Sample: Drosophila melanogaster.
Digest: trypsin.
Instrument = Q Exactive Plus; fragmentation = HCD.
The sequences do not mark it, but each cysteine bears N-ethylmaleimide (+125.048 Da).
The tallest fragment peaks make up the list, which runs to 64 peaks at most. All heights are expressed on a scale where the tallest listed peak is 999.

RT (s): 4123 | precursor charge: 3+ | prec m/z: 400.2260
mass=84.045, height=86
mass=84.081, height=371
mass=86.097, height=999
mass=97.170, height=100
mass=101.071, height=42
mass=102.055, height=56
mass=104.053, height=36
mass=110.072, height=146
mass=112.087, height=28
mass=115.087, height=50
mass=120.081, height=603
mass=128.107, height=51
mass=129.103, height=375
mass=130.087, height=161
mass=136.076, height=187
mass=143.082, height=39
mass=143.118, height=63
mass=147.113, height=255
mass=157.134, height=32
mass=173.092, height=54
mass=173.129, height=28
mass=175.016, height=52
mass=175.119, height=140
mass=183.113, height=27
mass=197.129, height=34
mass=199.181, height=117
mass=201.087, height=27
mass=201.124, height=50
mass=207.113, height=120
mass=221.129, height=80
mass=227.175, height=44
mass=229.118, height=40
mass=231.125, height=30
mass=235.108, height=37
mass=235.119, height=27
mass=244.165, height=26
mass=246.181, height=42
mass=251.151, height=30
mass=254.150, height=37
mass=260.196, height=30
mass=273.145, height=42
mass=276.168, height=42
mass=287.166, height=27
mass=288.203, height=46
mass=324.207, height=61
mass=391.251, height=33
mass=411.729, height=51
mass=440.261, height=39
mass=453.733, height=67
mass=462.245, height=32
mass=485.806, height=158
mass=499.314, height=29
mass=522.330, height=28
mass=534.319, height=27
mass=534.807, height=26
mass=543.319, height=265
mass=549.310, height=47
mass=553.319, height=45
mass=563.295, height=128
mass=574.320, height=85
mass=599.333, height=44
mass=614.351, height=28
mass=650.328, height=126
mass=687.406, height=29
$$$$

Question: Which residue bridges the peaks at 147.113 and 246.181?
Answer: The observed gap, 99.068, agrees with the residue mass of valine (V), 99.068.

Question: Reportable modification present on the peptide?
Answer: Modifications to report: none.

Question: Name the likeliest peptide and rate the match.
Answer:
* TFKHYYLVK: 0.99

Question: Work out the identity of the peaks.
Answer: K-NH3 immonium = 84.081, L/I immonium = 86.097, H immonium = 110.072, F immonium = 120.081, y(1)-H2O = 129.103, y(1)-NH3 = 130.087, Y immonium = 136.076, y(1) = 147.113, a(2) = 221.129, y(2) = 246.181, y(6)++ = 411.729, y(4) = 522.330, y(8)++ = 549.310

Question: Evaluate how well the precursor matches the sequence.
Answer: The theoretical m/z is 400.2255, which gives an error of +1.3 ppm.